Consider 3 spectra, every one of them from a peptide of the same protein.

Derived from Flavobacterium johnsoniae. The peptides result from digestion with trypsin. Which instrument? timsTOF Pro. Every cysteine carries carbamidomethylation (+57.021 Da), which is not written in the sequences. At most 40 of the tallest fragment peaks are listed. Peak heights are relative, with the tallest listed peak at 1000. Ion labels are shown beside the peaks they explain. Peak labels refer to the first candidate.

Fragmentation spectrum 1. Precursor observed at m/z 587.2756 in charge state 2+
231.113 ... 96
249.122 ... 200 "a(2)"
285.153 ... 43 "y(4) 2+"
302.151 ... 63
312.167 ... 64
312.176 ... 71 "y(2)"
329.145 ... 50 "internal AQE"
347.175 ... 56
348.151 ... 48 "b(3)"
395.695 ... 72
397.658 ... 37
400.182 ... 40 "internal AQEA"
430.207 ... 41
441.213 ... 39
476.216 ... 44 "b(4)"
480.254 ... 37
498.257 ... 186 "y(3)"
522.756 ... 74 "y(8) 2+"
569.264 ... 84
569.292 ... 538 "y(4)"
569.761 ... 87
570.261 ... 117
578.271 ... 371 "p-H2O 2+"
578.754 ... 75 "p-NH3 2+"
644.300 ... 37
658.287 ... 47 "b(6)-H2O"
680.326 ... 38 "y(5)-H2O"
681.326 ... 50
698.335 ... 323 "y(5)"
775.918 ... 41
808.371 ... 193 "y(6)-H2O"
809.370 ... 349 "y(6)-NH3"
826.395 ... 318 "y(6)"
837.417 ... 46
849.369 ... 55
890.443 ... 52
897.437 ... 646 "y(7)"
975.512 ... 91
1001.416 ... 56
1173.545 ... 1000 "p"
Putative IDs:
1. EFAQEAWHR | very high

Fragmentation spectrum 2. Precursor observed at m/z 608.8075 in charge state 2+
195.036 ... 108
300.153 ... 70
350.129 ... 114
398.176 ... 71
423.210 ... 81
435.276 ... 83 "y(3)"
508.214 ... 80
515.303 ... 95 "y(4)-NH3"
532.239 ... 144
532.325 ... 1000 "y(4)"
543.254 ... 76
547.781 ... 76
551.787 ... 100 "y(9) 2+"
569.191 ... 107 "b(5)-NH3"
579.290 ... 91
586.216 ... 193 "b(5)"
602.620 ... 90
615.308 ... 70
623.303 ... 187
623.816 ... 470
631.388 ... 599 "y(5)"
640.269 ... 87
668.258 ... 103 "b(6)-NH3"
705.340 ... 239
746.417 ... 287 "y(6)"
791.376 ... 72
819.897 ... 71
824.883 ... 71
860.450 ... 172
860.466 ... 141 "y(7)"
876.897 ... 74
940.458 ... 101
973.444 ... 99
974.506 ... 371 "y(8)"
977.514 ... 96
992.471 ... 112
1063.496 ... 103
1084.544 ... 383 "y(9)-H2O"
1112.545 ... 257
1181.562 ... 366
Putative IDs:
1. NQNNDVPFLR | very high

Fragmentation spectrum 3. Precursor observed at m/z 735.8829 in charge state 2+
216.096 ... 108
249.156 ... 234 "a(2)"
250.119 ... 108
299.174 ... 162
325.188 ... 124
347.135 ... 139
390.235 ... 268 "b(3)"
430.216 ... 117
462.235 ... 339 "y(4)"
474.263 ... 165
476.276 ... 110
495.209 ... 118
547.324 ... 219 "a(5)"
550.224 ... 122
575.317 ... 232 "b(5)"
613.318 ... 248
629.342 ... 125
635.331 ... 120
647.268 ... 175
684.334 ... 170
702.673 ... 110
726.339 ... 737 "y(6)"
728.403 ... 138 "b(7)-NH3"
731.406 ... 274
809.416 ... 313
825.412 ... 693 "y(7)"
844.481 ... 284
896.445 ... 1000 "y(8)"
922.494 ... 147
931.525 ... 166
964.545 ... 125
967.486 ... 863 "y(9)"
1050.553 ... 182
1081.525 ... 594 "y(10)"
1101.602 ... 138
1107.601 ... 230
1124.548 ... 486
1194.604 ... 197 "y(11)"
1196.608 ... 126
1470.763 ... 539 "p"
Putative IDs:
1. LYLNAAVYTGTER | very high
Likely also present: NYSGGAITTEFGVR [z=2] - b(6) 550.224, y(7) 809.416, y(8) 922.494, y(10) 1050.553

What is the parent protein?
RagB/SusD domain protein (Fjoh_3126, A5FF76).

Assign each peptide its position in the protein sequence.
LYLNAAVYTGTER (219-231), NQNNDVPFLR (419-428), EFAQEAWHR (484-492).

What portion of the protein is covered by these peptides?
Coverage: 32 of 537 residues, 6%.